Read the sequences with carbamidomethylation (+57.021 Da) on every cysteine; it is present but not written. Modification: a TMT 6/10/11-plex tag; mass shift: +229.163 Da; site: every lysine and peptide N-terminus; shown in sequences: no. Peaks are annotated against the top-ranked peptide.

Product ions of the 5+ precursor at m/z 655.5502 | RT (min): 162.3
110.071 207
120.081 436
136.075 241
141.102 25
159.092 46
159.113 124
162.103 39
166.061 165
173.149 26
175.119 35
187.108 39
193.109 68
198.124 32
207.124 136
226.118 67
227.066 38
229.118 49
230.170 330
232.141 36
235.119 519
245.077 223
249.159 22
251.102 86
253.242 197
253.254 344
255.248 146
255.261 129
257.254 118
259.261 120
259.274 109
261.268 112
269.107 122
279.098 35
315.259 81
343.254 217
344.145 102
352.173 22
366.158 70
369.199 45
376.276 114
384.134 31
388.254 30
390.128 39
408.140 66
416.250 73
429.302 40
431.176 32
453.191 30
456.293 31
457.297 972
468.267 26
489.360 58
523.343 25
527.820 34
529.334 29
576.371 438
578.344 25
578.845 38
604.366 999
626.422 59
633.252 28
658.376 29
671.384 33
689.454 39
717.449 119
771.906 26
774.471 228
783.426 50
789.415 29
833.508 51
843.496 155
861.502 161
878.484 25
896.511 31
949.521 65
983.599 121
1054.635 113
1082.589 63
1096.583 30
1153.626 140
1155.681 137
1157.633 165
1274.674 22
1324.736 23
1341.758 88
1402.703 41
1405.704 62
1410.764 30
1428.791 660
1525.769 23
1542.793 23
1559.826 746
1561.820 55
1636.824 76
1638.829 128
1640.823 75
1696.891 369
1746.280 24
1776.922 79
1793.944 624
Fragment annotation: y1 +R = 175.12, y2 +G = 232.14, y3 +H = 369.20, y4 +V = 468.27, y7 +SAK = 983.60, y8 +A = 1054.64, y8^2 = 527.82, y9 +T = 1155.68, y9^2 = 578.34, y10 +W = 1341.76, y10^2 = 671.38, y11 +S = 1428.79, y12 +M = 1559.83, y13 +H = 1696.89, y14 +P = 1793.94, b1 +L = 343.25, b2 +N = 457.30, b3 +F = 604.37, b4 +L = 717.45, b5 +G = 774.47, b6 +S = 861.50, y3-NH3 = 352.17, y10-NH3 = 1324.74, y12-NH3 = 1542.79, y12-NH3^2 = 771.91, y14-NH3 = 1776.92, b6-H2O = 843.50, a1 = 315.26, a2 = 429.30, a3 = 576.37, a4 = 689.45, a6 = 833.51, SV-CO internal = 159.11, SV internal = 187.11, PH-CO internal = 207.12, ED-H2O internal = 227.07, VE internal = 229.12, PH internal = 235.12, ED internal = 245.08, DY-CO internal = 251.10, HM internal = 269.11, DY internal = 279.10, VED internal = 344.15, PHM internal = 366.16, EDY-H2O internal = 390.13, EDY internal = 408.14, SVED internal = 431.18, PHMS internal = 453.19, H immonium = 110.07, F immonium = 120.08, Y immonium = 136.08, W immonium = 159.09, tag ion = 230.17
Peptide call: LNFLGSVEDYIPHMSWTASAKVHGR
Estimated confidence: 0.99
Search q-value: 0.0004 | Precursor neutral mass: 3272.715 Da | Residues whose order the peaks leave open: V7-I11, S19-K21

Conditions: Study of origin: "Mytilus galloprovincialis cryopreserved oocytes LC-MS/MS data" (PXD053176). Sampled organism(s): Mytilus galloprovincialis. Sample conditions: material: oocytes; multiplexed conditions: seawater control, DMSO 1.5 M, ethylene glycol 1.5 M, each cryoprotectant with flash freezing or monitored slow freezing; fraction: 8. Digestion was done with trypsin. MS used: LTQ Orbitrap Elite.